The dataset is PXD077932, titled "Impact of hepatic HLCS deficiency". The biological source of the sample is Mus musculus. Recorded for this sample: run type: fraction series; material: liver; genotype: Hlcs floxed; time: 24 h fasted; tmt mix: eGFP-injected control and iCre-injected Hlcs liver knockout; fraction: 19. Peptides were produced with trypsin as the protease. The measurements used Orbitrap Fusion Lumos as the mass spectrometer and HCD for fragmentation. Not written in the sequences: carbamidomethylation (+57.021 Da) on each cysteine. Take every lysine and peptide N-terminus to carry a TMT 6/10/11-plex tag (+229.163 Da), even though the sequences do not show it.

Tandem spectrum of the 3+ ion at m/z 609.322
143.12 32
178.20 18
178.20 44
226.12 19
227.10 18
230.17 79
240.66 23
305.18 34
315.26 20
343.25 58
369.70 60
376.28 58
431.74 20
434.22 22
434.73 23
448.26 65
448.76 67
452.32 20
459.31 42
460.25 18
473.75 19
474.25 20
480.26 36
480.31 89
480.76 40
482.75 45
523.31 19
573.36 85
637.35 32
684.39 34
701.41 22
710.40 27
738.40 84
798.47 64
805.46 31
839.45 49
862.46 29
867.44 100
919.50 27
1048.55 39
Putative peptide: LHEEEPPQNM(+15.99)K
Conf.: firm, 99%
Other candidates: none in contention
Elemental formula: C73[13C]8H130N18[15N]2O25S | Calculated monoisotopic mass: 1824.9446 Da | Intensity explained: 85% | Backbone bonds with an ion: 9 of 10 | Neutral mass: 1824.944 Da
Assignments:
226.12,internal PQ
227.10,internal EP
230.17,tag ion
240.66,b2(2+)
305.18,b3(2+)
315.26,a1
343.25,b1
369.70,b4(2+)
376.28,y1
431.74,y5(2+)
434.22,b5(2+)
434.73,b5(2+) 13C
448.26,y6-CH4SO(2+)
448.76,y6-CH4SO(2+) 13C
452.32,a2
459.31,y2-CH4SO
473.75,b6-H2O(2+)
474.25,b6-H2O(2+) 13C
480.26,y6(2+)
480.31,b2
480.76,y6(2+) 13C
482.75,b6(2+)
523.31,y2
573.36,y3-CH4SO
637.35,y3
701.41,y4-CH4SO
710.40,a4
738.40,b4
798.47,y5-CH4SO
839.45,a5
862.46,y5
867.44,b5